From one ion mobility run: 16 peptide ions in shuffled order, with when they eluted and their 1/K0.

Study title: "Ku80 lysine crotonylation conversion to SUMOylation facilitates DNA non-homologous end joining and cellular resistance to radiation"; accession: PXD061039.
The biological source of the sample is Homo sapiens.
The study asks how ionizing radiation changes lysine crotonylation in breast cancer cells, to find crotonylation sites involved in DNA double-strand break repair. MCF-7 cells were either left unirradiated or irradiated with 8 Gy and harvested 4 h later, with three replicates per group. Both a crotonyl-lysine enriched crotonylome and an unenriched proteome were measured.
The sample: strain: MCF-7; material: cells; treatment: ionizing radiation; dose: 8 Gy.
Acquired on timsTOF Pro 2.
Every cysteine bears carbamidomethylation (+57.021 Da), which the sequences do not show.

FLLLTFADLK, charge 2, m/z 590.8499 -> 1/K0 0.944, RT 79.2 min
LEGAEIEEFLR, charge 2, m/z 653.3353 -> 1/K0 0.973, RT 56.3 min
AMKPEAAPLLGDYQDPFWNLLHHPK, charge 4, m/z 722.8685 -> 1/K0 0.951, RT 67.8 min
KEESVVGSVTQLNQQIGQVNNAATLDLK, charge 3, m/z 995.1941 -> 1/K0 1.045, RT 58.9 min
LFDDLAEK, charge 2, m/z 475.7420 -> 1/K0 0.827, RT 28.4 min
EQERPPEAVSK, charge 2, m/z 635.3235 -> 1/K0 0.920, RT 4.4 min
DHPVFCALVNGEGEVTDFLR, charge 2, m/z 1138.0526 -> 1/K0 1.255, RT 75.6 min
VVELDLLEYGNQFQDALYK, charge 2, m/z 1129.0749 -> 1/K0 1.285, RT 80.2 min
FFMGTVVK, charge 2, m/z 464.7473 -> 1/K0 0.827, RT 34.7 min
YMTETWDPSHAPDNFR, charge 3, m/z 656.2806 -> 1/K0 0.861, RT 37.1 min
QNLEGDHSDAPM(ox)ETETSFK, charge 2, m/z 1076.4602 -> 1/K0 1.183, RT 14.0 min
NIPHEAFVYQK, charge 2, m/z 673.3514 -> 1/K0 0.993, RT 18.0 min
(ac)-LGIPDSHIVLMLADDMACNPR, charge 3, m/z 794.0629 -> 1/K0 1.082, RT 83.4 min
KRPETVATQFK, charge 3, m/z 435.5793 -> 1/K0 0.762, RT 5.5 min
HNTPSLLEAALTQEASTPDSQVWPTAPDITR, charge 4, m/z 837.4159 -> 1/K0 0.967, RT 74.1 min
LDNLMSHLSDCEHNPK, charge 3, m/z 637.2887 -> 1/K0 0.908, RT 23.6 min